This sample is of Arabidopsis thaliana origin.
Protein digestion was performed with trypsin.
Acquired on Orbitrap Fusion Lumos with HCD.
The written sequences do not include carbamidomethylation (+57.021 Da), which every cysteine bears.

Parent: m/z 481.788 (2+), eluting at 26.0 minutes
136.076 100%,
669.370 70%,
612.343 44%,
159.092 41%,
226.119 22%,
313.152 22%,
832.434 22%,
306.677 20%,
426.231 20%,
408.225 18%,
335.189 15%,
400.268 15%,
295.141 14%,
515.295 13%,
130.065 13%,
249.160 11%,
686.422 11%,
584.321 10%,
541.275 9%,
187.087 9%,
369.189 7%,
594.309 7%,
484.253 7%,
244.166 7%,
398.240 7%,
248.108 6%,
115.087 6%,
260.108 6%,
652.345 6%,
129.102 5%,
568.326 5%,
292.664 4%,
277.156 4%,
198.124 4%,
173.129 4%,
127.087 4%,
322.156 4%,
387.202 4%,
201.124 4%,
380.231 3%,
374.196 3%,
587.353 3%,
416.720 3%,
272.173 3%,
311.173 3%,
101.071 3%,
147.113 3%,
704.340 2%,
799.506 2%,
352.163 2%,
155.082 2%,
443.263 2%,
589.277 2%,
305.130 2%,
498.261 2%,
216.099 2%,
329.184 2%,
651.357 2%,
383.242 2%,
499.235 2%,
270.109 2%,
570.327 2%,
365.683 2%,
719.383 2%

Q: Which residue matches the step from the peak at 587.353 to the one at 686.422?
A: With a residue mass of 99.068, valine (V) matches the gap of 99.069.

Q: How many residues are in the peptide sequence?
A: It has 8 residues.

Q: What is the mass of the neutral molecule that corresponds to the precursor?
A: That works out to 961.561 Da: (m/z − 1.00728) × 2.

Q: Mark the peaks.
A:
147.113  y1
587.353  y5
686.422  y6
799.506  y7
277.156  b2
129.102  y1-H2O
201.124  y2-NH3
570.327  y5-NH3
249.160  a2
101.071  immonium Q
136.076  immonium Y

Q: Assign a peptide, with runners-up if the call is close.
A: YLVQQLAK
Reliability: 99%

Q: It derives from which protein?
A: NADH dehydrogenase [ubiquinone] 1 alpha subcomplex subunit 9, mitochondrial (At2g20360, Q9SK66), residues 83 to 90.

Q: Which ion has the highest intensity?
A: m/z 136.076 corresponds to immonium Y, i.e. the immonium ion of tyrosine.